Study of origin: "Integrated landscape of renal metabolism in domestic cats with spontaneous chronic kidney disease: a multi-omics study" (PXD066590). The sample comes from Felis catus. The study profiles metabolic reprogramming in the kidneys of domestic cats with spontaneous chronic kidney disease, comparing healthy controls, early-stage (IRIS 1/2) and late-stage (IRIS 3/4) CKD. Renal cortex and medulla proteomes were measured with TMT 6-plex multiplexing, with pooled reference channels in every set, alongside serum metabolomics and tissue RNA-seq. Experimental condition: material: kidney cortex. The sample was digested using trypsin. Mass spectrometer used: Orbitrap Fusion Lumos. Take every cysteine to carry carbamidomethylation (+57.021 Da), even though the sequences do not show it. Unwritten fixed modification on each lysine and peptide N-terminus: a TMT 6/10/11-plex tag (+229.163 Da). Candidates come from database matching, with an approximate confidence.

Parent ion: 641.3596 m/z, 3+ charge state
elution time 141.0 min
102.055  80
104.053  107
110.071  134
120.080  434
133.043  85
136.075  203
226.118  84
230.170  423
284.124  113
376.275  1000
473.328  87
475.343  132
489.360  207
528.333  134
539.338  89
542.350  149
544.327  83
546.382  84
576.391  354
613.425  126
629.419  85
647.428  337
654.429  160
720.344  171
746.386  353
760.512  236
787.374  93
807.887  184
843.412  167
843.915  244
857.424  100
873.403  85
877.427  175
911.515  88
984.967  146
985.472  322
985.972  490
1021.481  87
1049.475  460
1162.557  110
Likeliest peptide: SLNSDMDGILASLK
Confidence: 99%
Runners-up: n/a
Modifications: only the fixed ones
Molecular formula: C77[13C]8H146N18[15N]2O27S
Theoretical neutral mass: 1921.0596 Da
Intensity explained: 49%
Bonds covered: 9 of 13
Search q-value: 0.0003
Taxon: Felis catus
Observed mass: 1921.057 Da
Order not shown by the fragments: S1-N3, S4-D5, D7-G8
Ion assignments:
| m/z | ion |
|---|---|
| 104.053 | M immonium |
| 230.170 | intact tag |
| 376.275 | y1 |
| 489.360 | y2 |
| 544.327 | b3 |
| 576.391 | y3 |
| 629.419 | y4-18 |
| 647.428 | y4 |
| 746.386 | b5 |
| 760.512 | y5 |
| 877.427 | b6 |
| 1021.481 | a8 |
| 1049.475 | b8 |
| 1162.557 | b9 |